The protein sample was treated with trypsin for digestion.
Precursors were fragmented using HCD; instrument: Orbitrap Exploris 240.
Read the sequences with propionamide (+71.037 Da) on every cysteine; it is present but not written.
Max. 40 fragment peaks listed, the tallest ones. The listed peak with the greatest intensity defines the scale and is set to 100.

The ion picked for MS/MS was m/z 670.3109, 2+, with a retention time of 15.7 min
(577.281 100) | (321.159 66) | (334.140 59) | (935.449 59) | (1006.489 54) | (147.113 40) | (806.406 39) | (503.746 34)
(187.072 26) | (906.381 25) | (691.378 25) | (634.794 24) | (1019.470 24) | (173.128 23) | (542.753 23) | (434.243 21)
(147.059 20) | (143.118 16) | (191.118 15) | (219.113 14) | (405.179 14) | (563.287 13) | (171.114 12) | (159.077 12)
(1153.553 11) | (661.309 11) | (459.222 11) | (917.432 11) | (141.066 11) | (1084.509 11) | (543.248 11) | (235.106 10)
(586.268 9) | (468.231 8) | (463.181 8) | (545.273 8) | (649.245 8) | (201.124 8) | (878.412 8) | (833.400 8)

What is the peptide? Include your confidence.
ADFAEDKEICK (almost certain, 99%)

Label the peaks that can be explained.
147.113: y1
159.077: a2
187.072: b2
191.118: int(FA-CO)
219.113: int(FA)
321.159: y2
334.140: b3
405.179: b4
434.243: y3
459.222: y7-H2O(2+)
463.181: int(DFAE)
468.231: y7(2+)
503.746: y8(2+)
545.273: y4-H2O
563.287: y4
577.281: y9(2+)
634.794: y10(2+)
649.245: b6
661.309: precursor-H2O(2+)
691.378: y5
806.406: y6
906.381: b8
917.432: y7-H2O
935.449: y7
1006.489: y8
1019.470: b9
1153.553: y9

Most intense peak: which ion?
It is y9(2+) at m/z 577.281: the last 9 residues (FAEDKEICK), charge 2+.

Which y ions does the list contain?
y1, y2, y3, y4, y5, y6, y7, y8, y9 and y10.

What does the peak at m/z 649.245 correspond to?
That peak, m/z 649.245, is b6: the first 6 residues (ADFAED), charge 1+.

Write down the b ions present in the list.
b2, b3, b4, b6, b8 and b9.